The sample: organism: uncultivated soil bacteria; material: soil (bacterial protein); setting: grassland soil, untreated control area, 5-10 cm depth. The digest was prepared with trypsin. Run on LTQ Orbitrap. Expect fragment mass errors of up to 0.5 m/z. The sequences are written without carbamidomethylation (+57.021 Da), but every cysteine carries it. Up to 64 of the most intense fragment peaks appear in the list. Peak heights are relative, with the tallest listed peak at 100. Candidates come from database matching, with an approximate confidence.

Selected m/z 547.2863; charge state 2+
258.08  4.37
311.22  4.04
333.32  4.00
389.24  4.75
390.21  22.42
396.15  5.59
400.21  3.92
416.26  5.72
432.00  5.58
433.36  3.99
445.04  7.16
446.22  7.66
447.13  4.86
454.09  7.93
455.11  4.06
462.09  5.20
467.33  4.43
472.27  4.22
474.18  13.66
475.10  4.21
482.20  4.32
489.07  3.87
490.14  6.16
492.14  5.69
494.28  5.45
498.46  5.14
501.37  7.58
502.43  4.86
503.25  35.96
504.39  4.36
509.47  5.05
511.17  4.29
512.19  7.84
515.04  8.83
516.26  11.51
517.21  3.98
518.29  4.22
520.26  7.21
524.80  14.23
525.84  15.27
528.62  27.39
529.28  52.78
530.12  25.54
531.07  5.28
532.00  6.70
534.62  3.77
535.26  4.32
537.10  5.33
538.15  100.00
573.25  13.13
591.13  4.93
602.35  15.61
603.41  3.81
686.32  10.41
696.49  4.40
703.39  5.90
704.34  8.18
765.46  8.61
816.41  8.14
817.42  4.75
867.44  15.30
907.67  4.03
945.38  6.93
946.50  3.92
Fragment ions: b3 258.08, b4-18 311.22, y3 333.32, y4 390.21, b5-18 474.18, b5-18 isotope 475.10, b5 492.14, y5 503.25, y5 isotope 504.39, precursor-18^2 538.15, b6-18 573.25, y6 602.35, y6 isotope 603.41, b7-18 686.32, b7 704.34, y7 765.46
Likeliest peptide: EAGAYVIGTGR
Confidence in the match: almost certain
Modifications: none
Molecular formula: C47H76N14O16
Explained intensity: 40%
Bond coverage: 6 of 10
Neutral mass: 1092.558 Da